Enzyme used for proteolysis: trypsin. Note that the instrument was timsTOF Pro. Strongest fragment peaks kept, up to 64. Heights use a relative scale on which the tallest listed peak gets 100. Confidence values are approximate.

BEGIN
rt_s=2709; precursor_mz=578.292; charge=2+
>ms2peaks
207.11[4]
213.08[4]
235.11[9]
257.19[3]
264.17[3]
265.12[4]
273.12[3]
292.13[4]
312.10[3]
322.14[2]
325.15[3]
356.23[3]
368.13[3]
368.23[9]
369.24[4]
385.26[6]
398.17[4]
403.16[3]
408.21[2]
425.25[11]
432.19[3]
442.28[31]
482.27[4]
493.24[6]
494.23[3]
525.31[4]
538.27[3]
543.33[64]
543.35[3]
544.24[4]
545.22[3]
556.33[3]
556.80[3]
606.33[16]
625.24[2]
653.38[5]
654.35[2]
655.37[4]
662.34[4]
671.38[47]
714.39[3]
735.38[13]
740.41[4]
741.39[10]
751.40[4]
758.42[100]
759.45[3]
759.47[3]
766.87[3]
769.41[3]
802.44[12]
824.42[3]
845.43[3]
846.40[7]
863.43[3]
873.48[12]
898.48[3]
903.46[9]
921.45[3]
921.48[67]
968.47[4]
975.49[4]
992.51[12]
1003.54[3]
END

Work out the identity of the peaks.
758.42 y7, 921.48 y8, 543.33 y5, 671.38 y6, 442.28 y4, 992.51 y9, 425.25 y4-NH3, 741.39 y7-NH3, 235.11 b2, 368.23 y3-NH3, 385.26 y3, 653.38 y6-H2O, 398.17 b3, 975.49 y9-NH3, 207.11 a2, 654.35 y6-NH3

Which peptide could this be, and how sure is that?
YAYSQTGPLR
Est. probability: 0.99
Other candidates: none close

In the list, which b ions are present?
b2 and b3.

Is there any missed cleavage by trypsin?
None were missed.

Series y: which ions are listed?
y3, y4, y5, y6, y7, y8 and y9.